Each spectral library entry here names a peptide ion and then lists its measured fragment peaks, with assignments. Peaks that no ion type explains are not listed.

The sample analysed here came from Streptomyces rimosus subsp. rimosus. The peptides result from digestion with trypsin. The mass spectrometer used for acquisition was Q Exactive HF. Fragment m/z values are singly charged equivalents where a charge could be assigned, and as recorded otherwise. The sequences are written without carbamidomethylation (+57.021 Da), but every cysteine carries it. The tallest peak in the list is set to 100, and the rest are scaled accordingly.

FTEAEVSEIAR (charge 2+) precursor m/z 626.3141
102.056  17.86 <Imm-E>,
120.081  97.79 <Imm-F>,
157.134  5.17 <int IA-CO>,
158.093  7.56 <y1-NH3>,
173.092  9.10 <int EA-CO>,
175.119  38.66 <y1>,
183.077  6.05 <int EA-H2O>,
185.129  9.85 <int IA>,
201.087  12.54 <int EA>,
221.129  65.08 <a2>,
231.115  51.45 <b2-H2O>,
246.156  9.30 <y2>,
249.124  30.34 <b2>,
300.154  9.91 <int AEV>,
302.134  10.76 <int TEA>,
312.120  8.62 <int EAE-H2O>,
330.130  6.24 <int EAE>,
359.240  13.84 <y3>,
360.156  24.26 <b3-H2O>,
378.166  13.04 <b3>,
449.206  6.13 <b4>,
488.283  12.75 <y4>,
575.316  72.41 <y5>,
674.384  71.30 <y6>,
785.418  4.92 <y7-H2O>,
803.427  69.50 <y7>,
874.464  96.13 <y8>,
985.499  17.12 <y9-H2O>,
1003.508  100.00 <y9>,
1104.553  20.99 <y10>
Estimated confidence: very strong

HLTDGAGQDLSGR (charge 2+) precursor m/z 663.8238
110.072  63.96 <Imm-H>,
112.087  1.43 <Imm-R-NH3>,
158.093  2.01 <y1-NH3>,
175.119  7.73 <y1>,
189.087  2.79 <int TD-CO>,
217.082  9.27 <int TD>,
223.156  67.82 <a2>,
232.140  1.53 <y2>,
251.151  89.11 <b2>,
302.146  1.36 <y3-NH3>,
319.173  2.40 <y3>,
352.198  4.13 <b3>,
432.257  19.29 <y4>,
449.217  1.60 <b4-H2O>,
467.228  5.36 <b4>,
530.256  1.34 <y5-NH3>,
547.288  2.28 <y5>,
577.271  1.05 <b6-H2O>,
595.284  3.49 <b6>,
732.364  11.31 <y7>,
803.400  4.50 <y8>,
860.423  39.82 <y9>,
895.390  3.77 <b9>,
958.425  1.34 <y10-NH3>,
975.449  17.32 <y10>,
1058.485  11.87 <y11-H2O>,
1076.498  100.00 <y11>,
1171.573  2.19 <y12-H2O>,
1189.583  27.39 <y12>,
1326.641  74.46 <precursor>
Estimated confidence: very strong

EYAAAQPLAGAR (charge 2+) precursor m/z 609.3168
84.045  4.60 <Imm-E-H2O>,
86.097  41.04 <Imm-L/I>,
101.072  8.84 <Imm-Q>,
102.056  4.58 <a1>,
115.087  6.48 <int AA-CO>,
136.076  14.47 <Imm-Y>,
143.082  8.91 <int AA>,
157.134  9.11 <int LA-CO>,
175.120  13.71 <y1>,
185.129  16.21 <int LA>,
200.104  6.08 <int AQ>,
214.120  4.04 <int AAA>,
265.119  50.44 <a2>,
275.103  8.26 <b2-H2O>,
292.680  4.11 <y6^2>,
293.115  19.98 <b2>,
303.179  6.32 <y3>,
346.141  38.94 <b3-H2O>,
364.151  12.07 <b3>,
374.216  6.16 <y4>,
417.178  21.11 <b4-H2O>,
435.188  4.98 <b4>,
567.327  6.67 <y6-NH3>,
584.354  100.00 <y6>,
695.387  7.95 <y7-NH3>,
712.412  30.93 <y7>,
783.448  48.32 <y8>,
854.486  35.38 <y9>,
925.526  41.11 <y10>,
1071.554  4.20 <y11-NH3>
Estimated confidence: very strong

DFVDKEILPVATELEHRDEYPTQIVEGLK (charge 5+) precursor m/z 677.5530
235.108  29.39 <a2>,
263.104  19.73 <b2>,
268.167  12.28 <int PVA>,
286.141  7.15 <int VEG>,
317.219  20.54 <y3>,
342.202  8.21 <int IVE>,
362.172  7.23 <b3>,
373.174  6.80 <int DKE>,
446.262  20.34 <y4>,
486.258  7.47 <int DKEI>,
545.332  29.44 <y5>,
605.296  10.72 <b5>,
658.417  35.62 <y6>,
716.327  12.81 <b6-H2O>,
734.335  53.91 <b6>,
786.478  14.12 <y7>,
819.427  12.12 <a7>,
847.419  92.19 <b7>,
887.525  8.78 <y8>,
960.502  29.69 <b8>,
984.578  16.55 <y9>,
1684.867  17.90 <y14>,
1795.888  8.61 <y15-H2O>,
1813.913  11.07 <y15>,
1926.999  12.26 <y16>,
2056.043  13.51 <y17>,
2157.090  38.09 <y18>,
2210.115  30.08 <y19-H2O>,
2228.125  100.00 <y19>,
2327.198  19.57 <y20>,
2400.176  12.84 <b20>,
2424.245  66.36 <y21>,
2580.262  16.20 <b22-H2O>
Estimated confidence: very strong